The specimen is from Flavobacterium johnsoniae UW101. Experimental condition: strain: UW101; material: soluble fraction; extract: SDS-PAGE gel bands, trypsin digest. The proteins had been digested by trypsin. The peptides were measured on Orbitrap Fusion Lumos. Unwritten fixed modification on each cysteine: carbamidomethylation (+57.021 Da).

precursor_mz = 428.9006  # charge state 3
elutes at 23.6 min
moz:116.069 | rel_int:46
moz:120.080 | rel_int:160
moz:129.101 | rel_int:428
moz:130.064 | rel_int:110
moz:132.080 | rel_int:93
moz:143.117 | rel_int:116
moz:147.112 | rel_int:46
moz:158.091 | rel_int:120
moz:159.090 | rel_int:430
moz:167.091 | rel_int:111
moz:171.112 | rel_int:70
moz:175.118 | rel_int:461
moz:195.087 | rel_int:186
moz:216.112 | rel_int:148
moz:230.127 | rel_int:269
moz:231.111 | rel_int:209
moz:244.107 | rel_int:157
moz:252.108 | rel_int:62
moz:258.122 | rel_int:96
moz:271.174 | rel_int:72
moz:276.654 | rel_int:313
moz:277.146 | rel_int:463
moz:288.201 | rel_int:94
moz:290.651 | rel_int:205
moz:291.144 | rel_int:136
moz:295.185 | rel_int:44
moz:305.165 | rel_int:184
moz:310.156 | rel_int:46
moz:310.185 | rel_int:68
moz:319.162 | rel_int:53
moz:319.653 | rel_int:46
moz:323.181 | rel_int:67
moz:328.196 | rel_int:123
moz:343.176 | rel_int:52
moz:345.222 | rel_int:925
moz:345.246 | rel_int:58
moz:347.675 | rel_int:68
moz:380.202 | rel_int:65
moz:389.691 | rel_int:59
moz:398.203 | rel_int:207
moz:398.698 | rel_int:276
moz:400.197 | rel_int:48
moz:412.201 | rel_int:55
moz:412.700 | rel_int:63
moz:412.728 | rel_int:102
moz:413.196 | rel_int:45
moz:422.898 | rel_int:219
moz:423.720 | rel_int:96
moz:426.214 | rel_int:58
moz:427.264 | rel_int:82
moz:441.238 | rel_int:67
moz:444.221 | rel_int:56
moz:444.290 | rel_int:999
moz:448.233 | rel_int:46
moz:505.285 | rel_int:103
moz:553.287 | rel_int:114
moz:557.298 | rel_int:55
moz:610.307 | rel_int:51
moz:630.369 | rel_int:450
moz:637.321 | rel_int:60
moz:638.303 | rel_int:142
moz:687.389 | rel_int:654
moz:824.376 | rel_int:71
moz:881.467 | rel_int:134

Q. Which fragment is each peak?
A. y1 at 175.118 | y2 at 288.201 | y3 at 345.222 | y4 at 444.290 | y5 at 630.369 | y6 at 687.389 | y7^2 at 412.728 | y8 at 881.467 | y8^2 at 441.238 | y9^2 at 505.285 | y1-NH3 at 158.091 | y2-NH3 at 271.174 | y3-NH3 at 328.196 | y4-NH3 at 427.264 | b2-H2O at 258.122 | b4-NH3 at 444.221 | b5-H2O^2 at 290.651 | b5-NH3^2 at 291.144 | b6-H2O at 637.321 | b6-NH3 at 638.303 | b6-H2O^2 at 319.162 | b6-NH3^2 at 319.653 | b7-NH3 at 824.376 | b7-H2O^2 at 412.201 | p-H2O^3 at 422.898 | internal-GI-CO at 143.117 | internal-GH-CO at 167.091 | internal-GI at 171.112 | internal-GH at 195.087 | internal-GW-CO at 216.112 | internal-GW at 244.107 | internal-GHG at 252.108 | internal-KGH at 323.181 | internal-GWV at 343.176 | internal-KGHG at 380.202 | internal-GWVG at 400.197 | Imm-F at 120.080 | Imm-W at 159.090

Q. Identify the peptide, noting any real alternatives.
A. QFKGHGWVGIR [very high]

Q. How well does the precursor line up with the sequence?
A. Since the calculated m/z is 428.9035, the error works out to -6.8 ppm.